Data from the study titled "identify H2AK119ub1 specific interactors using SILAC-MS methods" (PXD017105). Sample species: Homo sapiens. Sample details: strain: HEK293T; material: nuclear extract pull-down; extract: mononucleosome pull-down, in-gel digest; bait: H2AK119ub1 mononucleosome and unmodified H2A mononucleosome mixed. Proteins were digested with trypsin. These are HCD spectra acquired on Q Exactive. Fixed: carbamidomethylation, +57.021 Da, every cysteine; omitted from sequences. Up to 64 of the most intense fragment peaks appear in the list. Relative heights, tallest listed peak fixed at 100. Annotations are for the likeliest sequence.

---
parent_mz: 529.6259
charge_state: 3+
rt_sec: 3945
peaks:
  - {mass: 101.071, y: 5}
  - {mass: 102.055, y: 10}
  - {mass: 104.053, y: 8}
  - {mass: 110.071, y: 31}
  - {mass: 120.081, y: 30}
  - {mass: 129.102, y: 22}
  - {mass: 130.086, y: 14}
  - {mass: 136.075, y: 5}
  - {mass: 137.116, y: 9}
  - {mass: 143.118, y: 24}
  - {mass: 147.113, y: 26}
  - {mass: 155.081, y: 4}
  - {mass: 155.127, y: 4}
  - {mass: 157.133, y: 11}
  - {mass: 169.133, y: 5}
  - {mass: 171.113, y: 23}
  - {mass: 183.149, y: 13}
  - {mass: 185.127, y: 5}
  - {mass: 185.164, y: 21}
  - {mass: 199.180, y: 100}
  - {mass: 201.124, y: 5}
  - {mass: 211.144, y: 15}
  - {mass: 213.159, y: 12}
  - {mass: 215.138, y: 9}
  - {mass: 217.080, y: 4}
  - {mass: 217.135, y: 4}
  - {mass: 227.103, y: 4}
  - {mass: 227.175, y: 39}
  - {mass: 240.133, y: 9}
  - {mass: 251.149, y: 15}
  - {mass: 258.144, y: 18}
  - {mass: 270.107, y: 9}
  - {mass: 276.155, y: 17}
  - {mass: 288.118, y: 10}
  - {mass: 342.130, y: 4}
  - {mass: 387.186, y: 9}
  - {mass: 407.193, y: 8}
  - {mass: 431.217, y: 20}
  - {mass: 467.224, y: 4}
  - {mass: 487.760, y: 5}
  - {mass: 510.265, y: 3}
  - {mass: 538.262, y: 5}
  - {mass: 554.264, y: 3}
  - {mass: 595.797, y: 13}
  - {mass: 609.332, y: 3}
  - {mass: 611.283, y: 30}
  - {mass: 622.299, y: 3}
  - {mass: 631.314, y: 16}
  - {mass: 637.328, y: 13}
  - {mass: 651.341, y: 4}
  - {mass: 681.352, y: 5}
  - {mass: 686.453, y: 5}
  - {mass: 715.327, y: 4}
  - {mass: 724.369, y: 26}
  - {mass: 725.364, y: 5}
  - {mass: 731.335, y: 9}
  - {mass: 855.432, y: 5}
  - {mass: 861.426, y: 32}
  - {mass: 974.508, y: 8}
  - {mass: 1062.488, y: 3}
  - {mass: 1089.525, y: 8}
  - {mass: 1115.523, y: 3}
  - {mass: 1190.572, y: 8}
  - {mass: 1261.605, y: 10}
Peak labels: 147.113 is y1; 276.155 is y2; 407.193 is y3; 554.264 is y4; 611.283 is y5; 724.369 is y6; 861.426 is y7; 431.217 is y7++; 974.508 is y8; 487.760 is y8++; 1089.525 is y9; 1190.572 is y10; 595.797 is y10++; 1261.605 is y11; 631.314 is y11++; 227.175 is b2; 129.102 is y1-H2O; 130.086 is y1-NH3; 258.144 is y2-H2O; 199.180 is a2; 143.118 is VA-CO internal; 171.113 is VA internal; 185.164 is LV-CO internal; 213.159 is LV internal; 217.080 is TD internal; 251.149 is IH internal; 270.107 is ATD-H2O internal; 288.118 is ATD internal; 387.186 is VATD internal; 467.224 is TDIH internal; 102.055 is Imm-E; 104.053 is Imm-M; 110.071 is Imm-H; 120.081 is Imm-F
Suggested sequence: ILVATDIHLGFMEK
Assignment confidence: 99%
Next best: nothing close
Modified residues: none
Error: +1.3 ppm
Share of listed intensity explained: 78%
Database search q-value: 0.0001
Protein's organism: Homo sapiens
Order taken from the database: none